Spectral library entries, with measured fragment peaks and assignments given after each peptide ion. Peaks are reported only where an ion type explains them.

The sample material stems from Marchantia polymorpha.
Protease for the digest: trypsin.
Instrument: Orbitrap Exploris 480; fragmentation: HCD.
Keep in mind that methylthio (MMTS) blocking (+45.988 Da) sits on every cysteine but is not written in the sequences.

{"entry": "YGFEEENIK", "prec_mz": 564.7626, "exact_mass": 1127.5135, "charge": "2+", "ms2": {"120.081": [469, "immonium F"],"129.102": [31, "y1-18"],"130.086": [33, "y1-17"],"136.075": [999, "immonium Y"],"147.113": [63, "y1"],"177.102": [50, "internal-GF-28"],"193.097": [91, "a2"],"205.096": [25, "internal-GF"],"221.092": [155, "b2"],"241.081": [28, "internal-EE-18"],"244.092": [33, "internal-EN"],"249.123": [55, "internal-FE-28"],"259.092": [26, "internal-EE"],"260.197": [37, "y2"],"277.118": [45, "internal-FE"],"334.138": [23, "internal-GFE"],"355.123": [22, "internal-EEN-18"],"357.212": [21, "y3-17"],"368.160": [18, "b3"],"373.134": [46, "internal-EEN"],"374.239": [74, "y3"],"463.182": [16, "internal-GFEE"],"485.272": [25, "y4-18"],"502.178": [36, "internal-EEEN"],"503.281": [78, "y4"],"614.311": [30, "y5-18"],"632.324": [148, "y5"],"743.357": [66, "y6-18"],"761.366": [202, "y6"],"908.434": [118, "y7"],"947.443": [21, "y8-18"],"965.455": [312, "y8"]}}
P(correct): 99%

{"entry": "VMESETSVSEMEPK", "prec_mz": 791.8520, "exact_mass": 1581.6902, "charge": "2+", "ms2": {"129.102": [75, "y1-18"],"130.086": [30, "y1-17"],"147.112": [56, "y1"],"171.076": [26, "internal-TS-18"],"189.087": [43, "internal-TS"],"199.071": [69, "internal-ES-18"],"203.121": [999, "a2"],"217.082": [77, "internal-ES"],"226.155": [79, "y2-18"],"231.116": [440, "b2"],"233.095": [72, "internal-ME-28"],"244.165": [503, "y2"],"261.090": [195, "internal-ME"],"300.119": [42, "internal-SET-18"],"318.130": [41, "internal-SET"],"328.113": [62, "internal-ESE-18"],"330.111": [46, "internal-MES-18"],"346.125": [34, "internal-ESE"],"348.121": [70, "internal-MES"],"355.197": [132, "y3-18"],"360.159": [102, "b3"],"373.207": [61, "y3"],"447.188": [34, "b4"],"477.163": [62, "internal-MESE"],"504.249": [144, "y4"],"548.238": [24, "a5"],"558.223": [37, "b5-18"],"576.233": [38, "b5"],"633.292": [76, "y5"],"720.322": [316, "y6"],"746.298": [53, "b7-18"],"764.313": [25, "b7"],"819.391": [126, "y7"],"906.422": [290, "y8"],"1007.469": [367, "y9"],"1118.497": [34, "y10-18"],"1136.511": [143, "y10"],"1205.535": [49, "y11-18"],"1223.544": [380, "y11"],"1334.577": [119, "y12-18"],"1352.587": [341, "y12"],"1483.623": [34, "y13"]}}
P(correct): 99%

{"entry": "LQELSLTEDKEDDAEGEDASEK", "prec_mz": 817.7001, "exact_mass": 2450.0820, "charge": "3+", "ms2": {"129.102": [281, "y1-18"],"130.086": [111, "y1-17"],"147.113": [240, "y1"],"173.128": [105, "internal-LS-28"],"197.128": [81, "internal-LT-18"],"201.123": [129, "internal-LS"],"214.155": [92, "a2"],"215.139": [147, "internal-LT"],"225.123": [404, "b2-17"],"230.113": [67, "internal-QE-28"],"231.098": [72, "internal-TE"],"242.150": [999, "b2"],"243.135": [76, "internal-EL"],"244.129": [72, "internal-DK"],"258.108": [199, "internal-QE"],"258.145": [114, "y2-18"],"276.155": [130, "y2"],"312.155": [138, "internal-ELS-18"],"330.165": [108, "internal-ELS"],"346.124": [115, "internal-TED"],"354.164": [137, "b3-17"],"363.187": [265, "y3"],"371.192": [625, "b3"],"434.224": [346, "y4"],"549.250": [205, "y5"],"711.796": [100, "y13^2+"],"735.315": [512, "y7"],"769.309": [123, "y14^2+"],"824.827": [68, "y15-18^2+"],"833.824": [106, "y15^2+"],"846.341": [73, "y8-18"],"864.356": [256, "y8"],"875.344": [73, "y16-18^2+"],"884.354": [358, "y16^2+"],"935.393": [367, "y9"],"940.897": [208, "y17^2+"],"975.407": [125, "y18-18^2+"],"984.413": [487, "y18^2+"],"1040.957": [273, "y19^2+"],"1050.418": [195, "y10"],"1096.468": [165, "y20-18^2+"],"1105.476": [438, "y20^2+"],"1160.991": [91, "y21-17^2+"],"1161.496": [152, "y21-17^2+ isotope"],"1165.446": [285, "y11"],"1294.490": [327, "y12"],"1422.583": [145, "y13"],"1537.608": [169, "y14"],"1666.651": [89, "y15"],"1767.705": [97, "y16"]}}
P(correct): 99%

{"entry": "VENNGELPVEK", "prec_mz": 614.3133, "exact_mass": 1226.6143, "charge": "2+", "ms2": {"129.102": [306, "y1-18"],"130.086": [195, "y1-17"],"147.113": [319, "y1"],"169.134": [63, "internal-PV-28"],"197.128": [53, "internal-PV"],"201.098": [49, "internal-NN-28"],"201.123": [607, "a2"],"226.082": [107, "internal-EN-18"],"229.094": [114, "internal-NN"],"229.118": [345, "b2"],"244.093": [57, "internal-EN"],"258.144": [140, "y2-18"],"276.155": [220, "y2"],"326.170": [116, "internal-PVE"],"415.157": [74, "internal-ENNG"],"472.276": [999, "y4"],"585.361": [217, "y5"],"714.403": [77, "y6"],"771.423": [240, "y7"],"885.469": [157, "y8"],"982.491": [95, "y9-17"],"999.510": [221, "y9"],"1111.527": [56, "y10-17"],"1128.556": [71, "y10"]}}
P(correct): 99%

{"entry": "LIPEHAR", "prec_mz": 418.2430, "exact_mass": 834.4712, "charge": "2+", "ms2": {"175.119": [173, "y1"],"199.108": [133, "internal-PE-28"],"199.180": [637, "a2"],"227.103": [64, "internal-PE"],"227.175": [102, "b2"],"246.156": [61, "y2"],"305.158": [728, "y5^2+"],"364.163": [38, "internal-PEH"],"366.187": [31, "y3-17"],"383.215": [432, "y3"],"512.256": [298, "y4"],"592.284": [78, "y5-17"],"609.309": [999, "y5"]}}
P(correct): 98%

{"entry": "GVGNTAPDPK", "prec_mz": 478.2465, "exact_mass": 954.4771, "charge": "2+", "ms2": {"129.102": [999, "a2"],"130.086": [96, "y1-17"],"147.113": [134, "y1"],"157.097": [240, "b2"],"172.071": [45, "internal-GN"],"214.119": [53, "b3"],"226.155": [94, "y2-18"],"244.165": [825, "y2"],"255.109": [49, "internal-GNT-18"],"273.119": [48, "internal-GNT"],"344.157": [47, "internal-GNTA"],"456.244": [148, "y4"],"483.217": [49, "b6-17"],"527.281": [88, "y5"],"628.328": [74, "y6"],"742.372": [50, "y7"],"781.378": [37, "y8-18"],"782.368": [51, "y8-17"],"799.393": [196, "y8"]}}
P(correct): 99%